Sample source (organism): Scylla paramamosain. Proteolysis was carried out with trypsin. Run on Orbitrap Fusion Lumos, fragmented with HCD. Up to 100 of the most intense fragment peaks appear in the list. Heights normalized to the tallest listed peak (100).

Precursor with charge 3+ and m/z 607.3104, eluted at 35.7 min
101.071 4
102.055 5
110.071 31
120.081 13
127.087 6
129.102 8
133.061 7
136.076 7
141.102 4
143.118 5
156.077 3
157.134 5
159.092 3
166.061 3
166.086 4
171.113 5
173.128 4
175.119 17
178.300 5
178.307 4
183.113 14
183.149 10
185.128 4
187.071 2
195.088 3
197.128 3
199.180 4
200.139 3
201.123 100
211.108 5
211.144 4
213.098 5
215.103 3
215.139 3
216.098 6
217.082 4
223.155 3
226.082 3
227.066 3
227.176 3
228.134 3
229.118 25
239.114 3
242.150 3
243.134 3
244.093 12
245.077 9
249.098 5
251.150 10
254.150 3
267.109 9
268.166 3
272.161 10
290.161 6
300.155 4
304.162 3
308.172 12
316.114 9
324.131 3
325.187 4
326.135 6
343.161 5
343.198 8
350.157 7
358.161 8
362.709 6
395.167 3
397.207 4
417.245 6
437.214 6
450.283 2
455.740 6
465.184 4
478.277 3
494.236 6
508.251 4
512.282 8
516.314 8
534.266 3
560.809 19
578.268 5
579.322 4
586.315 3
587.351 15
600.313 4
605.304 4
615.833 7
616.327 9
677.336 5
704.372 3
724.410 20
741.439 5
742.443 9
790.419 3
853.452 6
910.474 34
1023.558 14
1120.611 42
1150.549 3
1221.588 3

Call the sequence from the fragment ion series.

The precursor m/z of 607.3104 at charge 3+ translates to a neutral mass of 1818.909 Da.

y series, read from the C-terminus, beginning at water plus a proton (19.018):
y1 175.119: +156.101 = R
y2 304.162: +129.043 = E
y3 417.245: +113.083 = L/I
y4 516.314: +99.069 = V
y5 587.351: +71.037 = A
y6 724.410: +137.059 = H
y7 853.452: +129.042 = E
y8 910.474: +57.022 = G
y9 1023.558: +113.084 = L/I
y10 1120.611: +97.053 = P
From the final y ion to the whole peptide (MH+): 699.31 = unidentified residues

b ladder, read from the N-terminal end, beginning with a proton (1.007):
b2 229.118: +228.111 = a gap that fits D + L/I, or E + V, or M + P (order open)
b3 358.161: +129.043 = E

Across the two ladders, b 358.161 to the complement of y 1120.611: 342.15 = unidentified residues

What the steps support is <gap 228.111>E<gap 342.15>PLGEHAVLER; they leave the rest open. L stands for leucine or isoleucine, which have the same mass.

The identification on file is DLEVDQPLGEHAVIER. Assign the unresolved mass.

228.111: DL, 228.111 by calculation
342.15: VDQ, 342.154 by calculation
Whole peptide: calculated 1818.911 Da, measured 1818.909.

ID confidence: firm, 99%
Ion assignments: 175.119 y1 | 304.162 y2 | 417.245 y3 | 516.314 y4 | 587.351 y5 | 724.410 y6 | 362.709 y6++ | 853.452 y7 | 910.474 y8 | 455.740 y8++ | 1023.558 y9 | 512.282 y9++ | 1120.611 y10 | 560.809 y10++ | 229.118 b2 | 358.161 b3 | 615.833 y11-H2O++ | 616.327 y11-NH3++ | 211.108 b2-H2O | 201.123 a2 | 143.118 internal LG-CO | 171.113 internal LG | 183.149 internal PL-CO | 187.071 internal GE | 211.144 internal PL | 215.103 internal VD | 215.139 internal LE-CO | 216.098 internal DQ-CO | 239.114 internal EH-CO | 243.134 internal LE | 244.093 internal DQ | 249.098 internal EH-H2O | 267.109 internal EH | 268.166 internal PLG | 300.155 internal LGE | 308.172 internal HAV | 324.131 internal GEH | 343.161 internal VDQ | 395.167 internal GEHA | 397.207 internal PLGE | 437.214 internal LGEH | 534.266 internal PLGEH | 605.304 internal PLGEHA | 101.071 imm Q | 102.055 imm E | 110.071 imm H